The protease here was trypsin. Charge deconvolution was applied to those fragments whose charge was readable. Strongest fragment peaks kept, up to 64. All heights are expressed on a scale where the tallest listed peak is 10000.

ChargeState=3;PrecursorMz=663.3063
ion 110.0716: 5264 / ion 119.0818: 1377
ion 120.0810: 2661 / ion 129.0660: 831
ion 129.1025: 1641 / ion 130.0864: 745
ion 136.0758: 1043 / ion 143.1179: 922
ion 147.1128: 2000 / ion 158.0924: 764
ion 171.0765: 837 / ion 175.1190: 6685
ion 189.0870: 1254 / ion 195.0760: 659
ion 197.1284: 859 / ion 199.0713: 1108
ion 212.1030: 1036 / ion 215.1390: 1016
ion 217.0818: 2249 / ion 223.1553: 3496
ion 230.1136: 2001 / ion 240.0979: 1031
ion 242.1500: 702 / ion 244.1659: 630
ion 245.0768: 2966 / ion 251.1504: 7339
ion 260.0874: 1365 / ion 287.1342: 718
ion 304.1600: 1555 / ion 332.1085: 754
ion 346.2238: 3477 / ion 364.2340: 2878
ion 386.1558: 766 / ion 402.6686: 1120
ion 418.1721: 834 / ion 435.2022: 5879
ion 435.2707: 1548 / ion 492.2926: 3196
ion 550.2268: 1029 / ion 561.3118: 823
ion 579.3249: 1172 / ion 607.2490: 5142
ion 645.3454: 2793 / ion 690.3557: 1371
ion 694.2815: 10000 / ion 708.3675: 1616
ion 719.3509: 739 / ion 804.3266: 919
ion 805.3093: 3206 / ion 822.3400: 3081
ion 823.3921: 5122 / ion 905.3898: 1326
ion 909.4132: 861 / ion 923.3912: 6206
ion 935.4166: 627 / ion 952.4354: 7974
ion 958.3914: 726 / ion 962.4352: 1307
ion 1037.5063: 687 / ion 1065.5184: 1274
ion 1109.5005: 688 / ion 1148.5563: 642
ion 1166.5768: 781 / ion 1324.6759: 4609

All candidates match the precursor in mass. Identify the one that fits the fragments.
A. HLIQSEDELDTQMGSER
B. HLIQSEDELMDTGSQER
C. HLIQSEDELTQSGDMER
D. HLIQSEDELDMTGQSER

C, that is, HLIQSEDELTQSGDMER. b and y ions matched: 11 for A, 11 for B, 17 for C and 11 for D.

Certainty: 99%
Fragment assignments:
mz,ion
175.1190,y1+
304.1600,y2+
435.2022,y3+
550.2268,y4+
607.2490,y5+
694.2815,y6+
822.3400,y7+
923.3912,y8+
251.1504,b2+
364.2340,b3+
492.2926,b4+
579.3249,b5+
708.3675,b6+
823.3921,b7+
952.4354,b8+
1065.5184,b9+
1166.5768,b10+
158.0924,y1-NH3+
287.1342,y2-NH3+
418.1721,y3-NH3+
804.3266,y7-H2O+
805.3093,y7-NH3+
402.6686,y7-H2O++
346.2238,b3-H2O+
561.3118,b5-H2O+
690.3557,b6-H2O+
935.4166,b8-NH3+
1148.5563,b10-H2O+
223.1553,a2+
189.0870,int(SE-CO)
197.1284,int(LT-H2O)
199.0713,int(SE-H2O)
212.1030,int(TQ-H2O)
215.1390,int(LT)
217.0818,int(SE)
230.1136,int(TQ)
242.1500,int(IQ)
245.0768,int(ED)
260.0874,int(SGD)
332.1085,int(SED)
110.0716,H immonium